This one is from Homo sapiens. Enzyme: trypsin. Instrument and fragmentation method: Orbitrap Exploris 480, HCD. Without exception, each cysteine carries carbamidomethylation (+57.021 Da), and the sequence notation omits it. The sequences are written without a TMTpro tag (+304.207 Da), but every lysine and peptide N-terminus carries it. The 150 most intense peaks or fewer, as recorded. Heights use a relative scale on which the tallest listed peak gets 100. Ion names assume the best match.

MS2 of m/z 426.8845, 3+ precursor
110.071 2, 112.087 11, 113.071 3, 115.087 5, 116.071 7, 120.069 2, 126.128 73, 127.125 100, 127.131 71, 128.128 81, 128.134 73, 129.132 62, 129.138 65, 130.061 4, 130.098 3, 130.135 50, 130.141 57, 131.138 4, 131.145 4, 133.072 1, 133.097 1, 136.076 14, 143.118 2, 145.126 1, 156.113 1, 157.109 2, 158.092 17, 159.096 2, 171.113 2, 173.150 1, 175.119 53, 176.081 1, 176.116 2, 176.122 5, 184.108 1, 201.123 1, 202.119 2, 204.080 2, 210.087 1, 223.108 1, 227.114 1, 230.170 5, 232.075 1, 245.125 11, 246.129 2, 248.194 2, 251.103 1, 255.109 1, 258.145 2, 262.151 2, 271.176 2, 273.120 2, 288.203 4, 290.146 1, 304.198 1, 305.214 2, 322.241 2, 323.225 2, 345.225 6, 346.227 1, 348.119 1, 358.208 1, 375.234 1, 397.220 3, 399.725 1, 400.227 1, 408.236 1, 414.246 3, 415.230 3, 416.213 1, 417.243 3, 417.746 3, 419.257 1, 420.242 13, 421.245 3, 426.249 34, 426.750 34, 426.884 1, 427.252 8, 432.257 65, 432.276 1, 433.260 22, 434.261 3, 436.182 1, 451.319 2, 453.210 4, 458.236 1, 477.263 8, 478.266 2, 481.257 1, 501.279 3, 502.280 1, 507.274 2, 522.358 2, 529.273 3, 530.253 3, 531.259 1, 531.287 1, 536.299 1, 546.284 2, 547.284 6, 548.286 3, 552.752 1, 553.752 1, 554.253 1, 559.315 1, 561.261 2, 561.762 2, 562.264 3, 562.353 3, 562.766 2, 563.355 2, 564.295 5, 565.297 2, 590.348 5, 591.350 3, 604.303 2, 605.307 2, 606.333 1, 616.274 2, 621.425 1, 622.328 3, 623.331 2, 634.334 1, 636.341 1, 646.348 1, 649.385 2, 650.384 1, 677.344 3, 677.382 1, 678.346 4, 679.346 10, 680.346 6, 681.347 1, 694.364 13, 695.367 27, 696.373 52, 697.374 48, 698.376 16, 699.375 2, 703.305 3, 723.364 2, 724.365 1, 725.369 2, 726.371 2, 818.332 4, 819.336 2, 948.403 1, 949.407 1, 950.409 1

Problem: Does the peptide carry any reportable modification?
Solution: The answer is no.

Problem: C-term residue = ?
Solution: R (arginine).

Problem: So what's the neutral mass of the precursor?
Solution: The m/z less the proton mass (1.00728), all multiplied by 3, is 1277.632 Da.

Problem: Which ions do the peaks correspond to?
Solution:
  175.119 y1+
  290.146 y2+
  453.210 y3+
  616.274 y4+
  703.305 y5+
  818.332 y6+
  157.109 y1-H2O+
  158.092 y1-NH3+
  273.120 y2-NH3+
  436.182 y3-NH3+
  559.315 b2-NH3+
  646.348 b3-NH3+
  426.884 p+++
  112.087 Imm-R-NH3
  136.076 Imm-Y
  305.214 whole tag
  126.128 reporter
  127.125 reporter
  127.131 reporter
  128.128 reporter
  128.134 reporter
  129.132 reporter
  129.138 reporter
  130.135 reporter
  130.141 reporter
  131.138 reporter
  131.145 reporter
  159.096 y1-NH3+ M+1
  176.122 y1+ M+1
  819.336 y6+ M+1

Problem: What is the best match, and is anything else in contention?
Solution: RDSYYDR - 0.99

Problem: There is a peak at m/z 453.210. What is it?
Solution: mz=453.210; ion=y3+; description=the last 3 residues (YDR), charge 1+

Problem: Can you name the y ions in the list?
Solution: y1, y2, y3, y4, y5 and y6.

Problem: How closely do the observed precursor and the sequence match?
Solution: m/z (calc) = 426.8848; error = -0.7 ppm.